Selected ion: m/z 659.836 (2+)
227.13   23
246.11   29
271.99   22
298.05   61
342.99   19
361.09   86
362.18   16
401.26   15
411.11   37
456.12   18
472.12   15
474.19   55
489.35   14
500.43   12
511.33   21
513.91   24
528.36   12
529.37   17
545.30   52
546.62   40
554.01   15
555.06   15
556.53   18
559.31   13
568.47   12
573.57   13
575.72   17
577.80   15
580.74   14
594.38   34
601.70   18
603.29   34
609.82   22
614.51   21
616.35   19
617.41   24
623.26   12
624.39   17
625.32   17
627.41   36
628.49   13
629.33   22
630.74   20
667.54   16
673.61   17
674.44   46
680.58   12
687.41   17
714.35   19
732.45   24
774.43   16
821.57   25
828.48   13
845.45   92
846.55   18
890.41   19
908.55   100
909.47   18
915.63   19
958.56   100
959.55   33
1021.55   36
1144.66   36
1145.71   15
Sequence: [+42.0106]-ALAISM[+15.9949]EAIDAR, firm, 99%
PTMs: acetylation on the N-terminus and oxidation on M6
Elemental formula: C55H95N15O20S
Intensity explained: 62%
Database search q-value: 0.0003
Measured neutral mass: 1317.657 Da
Annotation: 227.13: b(2), 246.11: y(2), 298.05: b(3), 361.09: y(3), 362.18: y(3) isotope, 411.11: b(4) or y(7)++, 474.19: y(4), 511.33: y(9)++, 528.36: y(5)-NH3, 545.30: y(5), 546.62: y(10)++, 603.29: y(11)++, 627.41: b(6)-H2O, 628.49: b(6)-H2O isotope, 674.44: y(6), 774.43: b(7), 821.57: y(7), 845.45: b(8), 846.55: b(8) isotope, 890.41: y(8)-H2O, 908.55: y(8), 909.47: y(8) isotope, 958.56: b(9), 959.55: b(9) isotope, 1021.55: y(9), 1144.66: b(11), 1145.71: b(11) isotope

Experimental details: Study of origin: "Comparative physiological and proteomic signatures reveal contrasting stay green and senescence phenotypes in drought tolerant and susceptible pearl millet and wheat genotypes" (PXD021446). The study covers Triticum aestivum and [Pennisetum] glaucum subsp. monodii. Comparative physiological and proteomic study of drought stress responses in drought-tolerant and susceptible genotypes of pearl millet (843-22B, ICTP8203) and wheat (White Fife, TRI 5630). Roots, leaves and seeds were collected from well-watered control and drought-stressed plants with four biological replicates per condition to define stay-green and senescence proteome signatures. Sample conditions: extract: total protein, SDS-PAGE pre-fractionated, in-gel tryptic digest. Protein cleavage by trypsin. Fragmentation: CID; instrument: LTQ Orbitrap Elite. The fragment scans are low resolution (about ±0.5 m/z).